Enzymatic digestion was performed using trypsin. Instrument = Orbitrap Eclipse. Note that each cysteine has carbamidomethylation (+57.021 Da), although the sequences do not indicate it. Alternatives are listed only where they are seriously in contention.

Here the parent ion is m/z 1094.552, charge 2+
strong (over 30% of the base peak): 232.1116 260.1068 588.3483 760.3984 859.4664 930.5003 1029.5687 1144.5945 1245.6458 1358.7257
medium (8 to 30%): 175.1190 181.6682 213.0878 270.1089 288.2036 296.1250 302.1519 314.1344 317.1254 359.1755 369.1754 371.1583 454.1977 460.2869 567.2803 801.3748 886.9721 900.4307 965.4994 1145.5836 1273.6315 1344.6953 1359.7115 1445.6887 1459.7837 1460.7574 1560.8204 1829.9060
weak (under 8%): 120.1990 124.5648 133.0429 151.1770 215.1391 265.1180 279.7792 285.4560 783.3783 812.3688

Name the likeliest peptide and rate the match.
CVVGPDTTLTDVAVGDGASVVR (near certain)

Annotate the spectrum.
ion	m/z
y1	175.1190
y4	460.2869
y6	588.3483
y8	760.3984
y9	859.4664
y10	930.5003
y11	1029.5687
y12	1144.5945
y13	1245.6458
y14	1358.7257
y15	1459.7837
y16	1560.8204
y19	1829.9060
b2	260.1068
b3	359.1755
b8-H2O	812.3688
a1	133.0429
a2	232.1116
PD internal	213.0878
TL internal	215.1391
GPD internal	270.1089
PDT-H2O internal	296.1250
PDT internal	314.1344
VGPD internal	369.1754
GPDT internal	371.1583

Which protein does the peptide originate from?
Bifunctional protein GlmU (glmU, P9WMN3), residues 302 to 323.

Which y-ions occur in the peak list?
y1, y4, y6, y8, y9, y10, y11, y12, y13, y14, y15, y16 and y19.

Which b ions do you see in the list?
b2 and b3.